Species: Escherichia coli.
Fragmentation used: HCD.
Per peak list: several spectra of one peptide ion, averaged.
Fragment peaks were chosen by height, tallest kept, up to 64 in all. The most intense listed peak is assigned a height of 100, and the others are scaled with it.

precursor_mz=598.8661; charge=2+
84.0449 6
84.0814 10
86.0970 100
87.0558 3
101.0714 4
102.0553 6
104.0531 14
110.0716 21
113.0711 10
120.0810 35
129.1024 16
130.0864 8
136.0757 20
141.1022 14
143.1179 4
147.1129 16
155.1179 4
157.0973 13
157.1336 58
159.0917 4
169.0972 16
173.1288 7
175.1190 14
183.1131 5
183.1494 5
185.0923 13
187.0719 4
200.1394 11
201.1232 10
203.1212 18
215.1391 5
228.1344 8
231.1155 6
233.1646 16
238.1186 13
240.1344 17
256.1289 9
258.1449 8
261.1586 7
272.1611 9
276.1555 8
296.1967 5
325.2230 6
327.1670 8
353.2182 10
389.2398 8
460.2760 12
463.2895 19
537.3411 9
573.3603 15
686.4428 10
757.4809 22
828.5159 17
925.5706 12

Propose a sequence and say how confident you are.
ALSPAAILALEK
Confidence: 99%
Other possibilities: -

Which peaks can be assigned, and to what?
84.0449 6 imm(E-H2O)
84.0814 10 imm(K-NH3)
86.0970 100 imm(L/I)
87.0558 3 ?
101.0714 4 ?
102.0553 6 imm(E)
104.0531 14 ?
110.0716 21 ?
113.0711 10 ?
120.0810 35 ?
129.1024 16 y1-H2O
130.0864 8 y1-NH3
136.0757 20 ?
141.1022 14 PA-CO internal
143.1179 4 ?
147.1129 16 y1
155.1179 4 ?
157.0973 13 SP-CO internal
157.1336 58 a2
159.0917 4 ?
169.0972 16 PA internal
173.1288 7 LS-CO internal
175.1190 14 ?
183.1131 5 LS-H2O internal
183.1494 5 ?
185.0923 13 SP internal
187.0719 4 ?
200.1394 11 ?
201.1232 10 LS internal
203.1212 18 ?
215.1391 5 ?
228.1344 8 ?
231.1155 6 ?
233.1646 16 ?
238.1186 13 SPA-H2O internal
240.1344 17 PAA internal
256.1289 9 SPA internal
258.1449 8 y2-H2O
261.1586 7 ?
272.1611 9 b3
276.1555 8 y2
296.1967 5 ?
325.2230 6 ?
327.1670 8 SPAA internal
353.2182 10 PAAI internal
389.2398 8 y3
460.2760 12 y4
463.2895 19 y9 2+
537.3411 9 PAAILA internal
573.3603 15 y5
686.4428 10 y6
757.4809 22 y7
828.5159 17 y8
925.5706 12 y9

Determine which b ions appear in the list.
b3.

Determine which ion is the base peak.
For m/z 86.0970, the assignment is imm(L/I): the immonium ion of leucine or isoleucine.